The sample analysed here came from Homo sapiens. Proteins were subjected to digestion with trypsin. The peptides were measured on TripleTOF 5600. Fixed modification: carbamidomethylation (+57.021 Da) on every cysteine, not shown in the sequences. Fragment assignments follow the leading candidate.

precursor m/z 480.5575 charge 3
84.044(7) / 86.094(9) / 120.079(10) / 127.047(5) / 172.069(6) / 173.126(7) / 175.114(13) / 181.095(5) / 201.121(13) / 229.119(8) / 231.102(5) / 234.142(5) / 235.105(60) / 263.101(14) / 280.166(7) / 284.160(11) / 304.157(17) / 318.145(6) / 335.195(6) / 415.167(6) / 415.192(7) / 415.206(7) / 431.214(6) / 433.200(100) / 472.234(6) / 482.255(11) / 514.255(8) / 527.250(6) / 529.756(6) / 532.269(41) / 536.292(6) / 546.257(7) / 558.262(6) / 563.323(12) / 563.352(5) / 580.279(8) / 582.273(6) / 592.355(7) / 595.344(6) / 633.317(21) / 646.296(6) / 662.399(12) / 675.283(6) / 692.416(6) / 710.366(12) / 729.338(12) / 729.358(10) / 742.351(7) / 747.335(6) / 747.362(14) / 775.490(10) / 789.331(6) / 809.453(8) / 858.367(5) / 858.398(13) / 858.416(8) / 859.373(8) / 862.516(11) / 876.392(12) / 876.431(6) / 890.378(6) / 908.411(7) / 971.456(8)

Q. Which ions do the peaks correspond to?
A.
m/z 304.157: y2
m/z 433.200: y3
m/z 532.269: y4
m/z 633.317: y5
m/z 747.362: y6
m/z 876.392: y7
m/z 263.101: b2
m/z 908.411: b8
m/z 415.192: y3-H2O
m/z 514.255: y4-H2O
m/z 729.358: y6-H2O
m/z 858.398: y7-H2O
m/z 859.373: y7-NH3
m/z 971.456: y8-H2O
m/z 529.756: y9-H2O(2+)
m/z 580.279: y10-H2O(2+)
m/z 546.257: b5-H2O
m/z 675.283: b6-H2O
m/z 789.331: b7-H2O
m/z 890.378: b8-H2O
m/z 235.105: a2
m/z 173.126: internal-SL-CO
m/z 201.121: internal-SL
m/z 229.119: internal-VE
m/z 431.214: internal-TSLE
m/z 84.044: immonium E-H2O
m/z 86.094: immonium L/I
m/z 120.079: immonium F

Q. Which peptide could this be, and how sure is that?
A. DFTSLENTVEER
ID confidence: 99%
Could also be: none close

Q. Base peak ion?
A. m/z 433.200 is due to y3, that is, the last 3 residues (EER), charge 1+.

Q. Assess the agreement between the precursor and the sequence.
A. Theoretical m/z = 480.5598, thus error = -4.8 ppm.